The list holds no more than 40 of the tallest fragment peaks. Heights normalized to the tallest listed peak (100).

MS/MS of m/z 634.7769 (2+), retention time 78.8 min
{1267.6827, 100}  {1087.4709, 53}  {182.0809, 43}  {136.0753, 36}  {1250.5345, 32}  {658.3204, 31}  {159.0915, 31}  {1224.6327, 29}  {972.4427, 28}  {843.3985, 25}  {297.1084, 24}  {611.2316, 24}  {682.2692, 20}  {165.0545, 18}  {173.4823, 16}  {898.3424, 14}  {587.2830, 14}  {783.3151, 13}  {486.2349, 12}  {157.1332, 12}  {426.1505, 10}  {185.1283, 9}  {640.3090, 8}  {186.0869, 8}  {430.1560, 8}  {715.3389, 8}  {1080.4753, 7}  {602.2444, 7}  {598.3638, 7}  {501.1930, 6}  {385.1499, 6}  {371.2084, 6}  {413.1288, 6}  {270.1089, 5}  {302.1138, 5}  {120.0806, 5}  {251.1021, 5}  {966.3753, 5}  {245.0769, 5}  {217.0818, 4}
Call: ALWDTAGQEDY
Confidence: firm
Modified residues: none; Theoretical neutral mass: 1267.5357 Da; Error: +2.8 ppm; Explained intensity: 64%; Cleavages seen: 9 of 10; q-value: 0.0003; Neutral mass: 1267.539 Da; Order taken from the database: A1-L2
Marked peaks: 182.0809 y1 +Y | 297.1084 y2 +D | 426.1505 y3 +E | 611.2316 y5 +GQ | 682.2692 y6 +A | 783.3151 y7 +T | 898.3424 y8 +D | 185.1283 b2 +AL | 371.2084 b3 +W | 486.2349 b4 +D | 587.2830 b5 +T | 658.3204 b6 +A | 715.3389 b7 +G | 843.3985 b8 +Q | 972.4427 b9 +E | 1087.4709 b10 +D | 640.3090 b6-H2O | 157.1332 a2 | 186.0869 int. GQ | 217.0818 int. DT | 245.0769 int. ED | 302.1138 int. WD | 430.1560 int. GQED | 136.0753 imm(Y) | 159.0915 imm(W)

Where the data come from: Taxon: Homo sapiens. Was there a digestion step? No, the peptides were measured without protease treatment. Instrument of acquisition: Orbitrap Fusion.